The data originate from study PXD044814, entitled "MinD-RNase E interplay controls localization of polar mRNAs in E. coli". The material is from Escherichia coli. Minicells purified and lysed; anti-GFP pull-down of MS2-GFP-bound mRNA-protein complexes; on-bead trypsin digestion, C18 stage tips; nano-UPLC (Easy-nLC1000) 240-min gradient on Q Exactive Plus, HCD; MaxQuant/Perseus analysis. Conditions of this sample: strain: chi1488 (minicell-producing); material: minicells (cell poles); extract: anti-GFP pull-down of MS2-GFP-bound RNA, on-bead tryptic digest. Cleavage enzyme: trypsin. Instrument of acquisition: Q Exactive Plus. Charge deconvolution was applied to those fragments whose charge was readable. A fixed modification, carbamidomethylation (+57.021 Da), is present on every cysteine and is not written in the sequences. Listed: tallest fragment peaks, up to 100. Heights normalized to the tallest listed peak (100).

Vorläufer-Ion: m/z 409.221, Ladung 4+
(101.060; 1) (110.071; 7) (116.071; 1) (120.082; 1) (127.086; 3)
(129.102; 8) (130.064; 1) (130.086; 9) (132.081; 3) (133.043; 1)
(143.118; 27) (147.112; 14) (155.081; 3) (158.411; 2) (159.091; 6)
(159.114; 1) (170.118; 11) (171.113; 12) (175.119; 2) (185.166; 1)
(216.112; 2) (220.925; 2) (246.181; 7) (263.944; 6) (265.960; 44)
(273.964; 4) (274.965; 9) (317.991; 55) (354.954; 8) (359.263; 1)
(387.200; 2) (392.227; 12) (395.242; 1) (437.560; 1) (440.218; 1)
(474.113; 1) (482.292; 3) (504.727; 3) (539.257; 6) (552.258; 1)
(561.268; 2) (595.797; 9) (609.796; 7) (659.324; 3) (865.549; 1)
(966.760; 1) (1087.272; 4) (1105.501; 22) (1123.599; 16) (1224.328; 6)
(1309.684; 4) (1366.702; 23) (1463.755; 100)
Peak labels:
- y1 +K, 147.112
- y2 +V, 246.181
- y3 +L, 359.263
- y8²⁺, 482.292
- y9 +C, 1123.599
- y10 +W, 1309.684
- y11 +G, 1366.702
- y12 +P, 1463.755
- b2 +VA, 171.113
- y1-H2O, 129.102
- y1-NH3, 130.086
- b10-NH3²⁺, 561.268
- a2, 143.118
- internal PG-CO, 127.086
- internal PG, 155.081
- imm H, 110.071
- imm C(cam), 133.043
- imm W, 159.091
Plausible peptides:
* VAPGWCVDRPHLVK (prob. 0.99)
Intensity explained: 51%; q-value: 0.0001; From protein: Uncharacterized GST-like protein YibF (yibF, P0ACA1); Position in protein: 170-183; Neutral mass: 1632.855 Da